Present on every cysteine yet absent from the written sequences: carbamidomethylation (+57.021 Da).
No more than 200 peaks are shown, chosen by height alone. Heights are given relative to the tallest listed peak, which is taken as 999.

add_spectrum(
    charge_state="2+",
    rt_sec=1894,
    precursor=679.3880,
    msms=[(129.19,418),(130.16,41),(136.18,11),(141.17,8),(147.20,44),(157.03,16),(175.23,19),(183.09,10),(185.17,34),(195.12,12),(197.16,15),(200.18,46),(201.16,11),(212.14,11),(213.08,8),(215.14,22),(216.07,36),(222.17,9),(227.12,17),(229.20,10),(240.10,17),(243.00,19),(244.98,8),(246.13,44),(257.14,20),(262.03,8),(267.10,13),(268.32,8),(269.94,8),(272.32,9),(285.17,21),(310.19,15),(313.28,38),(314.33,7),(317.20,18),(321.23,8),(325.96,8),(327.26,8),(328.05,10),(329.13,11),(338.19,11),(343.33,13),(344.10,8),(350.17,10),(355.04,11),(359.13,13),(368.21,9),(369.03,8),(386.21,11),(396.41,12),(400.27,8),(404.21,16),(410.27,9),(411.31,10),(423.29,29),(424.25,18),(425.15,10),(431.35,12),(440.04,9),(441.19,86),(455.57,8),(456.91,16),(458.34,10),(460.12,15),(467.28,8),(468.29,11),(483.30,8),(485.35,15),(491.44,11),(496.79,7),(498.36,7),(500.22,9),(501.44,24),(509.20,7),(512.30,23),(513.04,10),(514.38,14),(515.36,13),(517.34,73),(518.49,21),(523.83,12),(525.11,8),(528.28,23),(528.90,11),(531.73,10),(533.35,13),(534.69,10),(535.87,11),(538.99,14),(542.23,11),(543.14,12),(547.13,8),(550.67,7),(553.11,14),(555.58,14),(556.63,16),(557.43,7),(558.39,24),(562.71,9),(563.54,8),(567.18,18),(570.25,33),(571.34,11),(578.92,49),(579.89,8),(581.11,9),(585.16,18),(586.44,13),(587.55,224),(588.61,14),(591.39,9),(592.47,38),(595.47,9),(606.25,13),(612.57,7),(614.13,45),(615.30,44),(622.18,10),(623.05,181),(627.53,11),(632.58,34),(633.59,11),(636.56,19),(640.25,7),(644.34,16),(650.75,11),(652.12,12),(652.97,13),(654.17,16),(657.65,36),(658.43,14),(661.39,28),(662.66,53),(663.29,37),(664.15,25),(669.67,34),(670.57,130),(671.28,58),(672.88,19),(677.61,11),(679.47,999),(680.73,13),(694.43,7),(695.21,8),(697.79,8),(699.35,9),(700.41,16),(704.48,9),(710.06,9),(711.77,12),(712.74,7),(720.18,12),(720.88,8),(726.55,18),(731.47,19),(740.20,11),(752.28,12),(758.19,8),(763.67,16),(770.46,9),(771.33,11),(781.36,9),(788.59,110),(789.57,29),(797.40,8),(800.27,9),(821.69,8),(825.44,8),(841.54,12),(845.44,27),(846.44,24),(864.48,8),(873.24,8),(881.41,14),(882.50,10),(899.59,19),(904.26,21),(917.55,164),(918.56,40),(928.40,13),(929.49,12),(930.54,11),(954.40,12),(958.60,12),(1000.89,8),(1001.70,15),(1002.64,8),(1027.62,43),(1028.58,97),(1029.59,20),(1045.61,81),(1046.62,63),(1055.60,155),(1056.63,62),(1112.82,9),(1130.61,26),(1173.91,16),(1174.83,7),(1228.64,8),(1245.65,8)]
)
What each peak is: 147.20 -> y1; 246.13 -> y2; 404.21 -> y4; 517.34 -> y5; 632.58 -> y6; 731.47 -> y7; 788.59 -> y8; 917.55 -> y9; 1045.61 -> y10; 587.55 -> y11 2+; 623.05 -> y12 2+; 185.17 -> b2; 313.28 -> b3; 441.19 -> b4; 726.55 -> b7; 841.54 -> b8; 129.19 -> y1-H2O; 229.20 -> y2-NH3; 770.46 -> y8-H2O; 1027.62 -> y10-H2O; 1028.58 -> y10-NH3; 614.13 -> y12-H2O 2+; 423.29 -> b4-H2O; 670.57 -> precursor-H2O 2+; 518.49 -> y5 isotope; 633.59 -> y6 isotope; 789.57 -> y8 isotope; 918.56 -> y9 isotope; 1029.59 -> y10-NH3 isotope; 1046.62 -> y10 isotope
ID: IAKQEGVDLSAVK
Estimated confidence: very high, 99%
PTMs: none
Formula: C59H104N16O20
Monoisotopic mass: 1356.7613 Da
Mass error: +0.1 ppm
Explained intensity: 37%
Neutral mass: 1356.761 Da
Residues whose order the peaks leave open: S10-A11

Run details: Organism: Methylorubrum extorquens PA1. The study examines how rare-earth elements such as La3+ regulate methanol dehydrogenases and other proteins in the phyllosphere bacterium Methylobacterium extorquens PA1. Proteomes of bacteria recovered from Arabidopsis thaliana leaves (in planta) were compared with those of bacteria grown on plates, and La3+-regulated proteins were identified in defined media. Conditions of this sample: strain: PA1; material: bacterial cells; setting: in planta (Arabidopsis thaliana phyllosphere). The digest was prepared with trypsin. For these measurements the instrument was Orbitrap Fusion and fragmentation was done by HCD. Fragments were measured at unit resolution, so match them within 0.5 m/z.